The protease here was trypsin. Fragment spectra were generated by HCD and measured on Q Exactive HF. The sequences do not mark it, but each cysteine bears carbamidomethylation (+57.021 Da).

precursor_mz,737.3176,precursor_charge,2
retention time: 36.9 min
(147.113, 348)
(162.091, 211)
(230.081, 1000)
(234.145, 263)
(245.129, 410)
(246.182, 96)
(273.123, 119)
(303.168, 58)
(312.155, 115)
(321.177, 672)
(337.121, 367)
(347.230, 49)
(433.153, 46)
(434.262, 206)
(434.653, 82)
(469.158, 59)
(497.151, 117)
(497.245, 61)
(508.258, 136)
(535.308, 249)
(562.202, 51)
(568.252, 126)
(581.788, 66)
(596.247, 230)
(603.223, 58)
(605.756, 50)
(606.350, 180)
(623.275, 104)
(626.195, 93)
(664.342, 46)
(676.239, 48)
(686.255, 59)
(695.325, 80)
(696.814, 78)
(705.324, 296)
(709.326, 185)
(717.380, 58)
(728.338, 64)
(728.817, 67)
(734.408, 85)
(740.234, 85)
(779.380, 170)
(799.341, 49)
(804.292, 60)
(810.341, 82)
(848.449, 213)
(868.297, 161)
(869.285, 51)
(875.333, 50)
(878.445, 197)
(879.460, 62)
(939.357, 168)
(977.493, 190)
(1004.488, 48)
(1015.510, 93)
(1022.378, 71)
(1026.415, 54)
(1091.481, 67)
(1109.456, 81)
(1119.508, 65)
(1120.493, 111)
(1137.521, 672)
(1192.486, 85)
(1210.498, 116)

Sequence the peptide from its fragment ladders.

The precursor ion at m/z 737.3176 carries charge 2+, so its neutral mass is 1472.621 Da.

The y-ion series, read from the C-terminus, with a start of 19.018 (water plus a proton):
y1 147.113: +128.095 = K
y2 234.145: +87.032 = S
y3 321.177: +87.032 = S
y4 434.262: +113.085 = L/I
y5 535.308: +101.046 = T
y6 606.350: +71.042 = A
y7 734.408: +128.058 = Q
y8 848.449: +114.041 = N
y9 977.493: +129.044 = E
y10 1137.521: +160.028 = C(+57.02)
Beyond the last y ion, up to the whole peptide (MH+): 336.11 = a gap that this step does not resolve

For the b series, read from the N-terminus and start from a proton (1.007):
b ion 337.121: +336.114 = a gap that this step does not resolve
b ion 497.151: +160.030 = C(+57.02)
b ion 626.195: +129.044 = E
b ion 740.234: +114.039 = N
b ion 868.297: +128.063 = Q

Partial sequence: [gap 336.114]CENQATLSSK. I and L are not distinguished.

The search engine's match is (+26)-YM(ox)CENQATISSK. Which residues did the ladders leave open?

336.114 = (+26)-YM(ox) (calculated 336.114)
Calculated mass 1472.628 Da; observed 1472.621 Da.

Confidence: probable
Interpreted peaks: 147.113 = y1; 234.145 = y2; 321.177 = y3; 434.262 = y4; 535.308 = y5; 606.350 = y6; 734.408 = y7; 848.449 = y8; 977.493 = y9; 1137.521 = y10; 337.121 = b2; 497.151 = b3; 626.195 = b4; 740.234 = b5; 868.297 = b6; 303.168 = y3-18; 717.380 = y7-17; 1119.508 = y10-18; 1120.493 = y10-17; 273.123 = b2-64; 433.153 = b3-64; 676.239 = b5-64; 875.333 = b7-64; 1022.378 = b8-18; 162.091 = a1; 469.158 = a3; 705.324 = precursor-64^2; 728.817 = precursor-17^2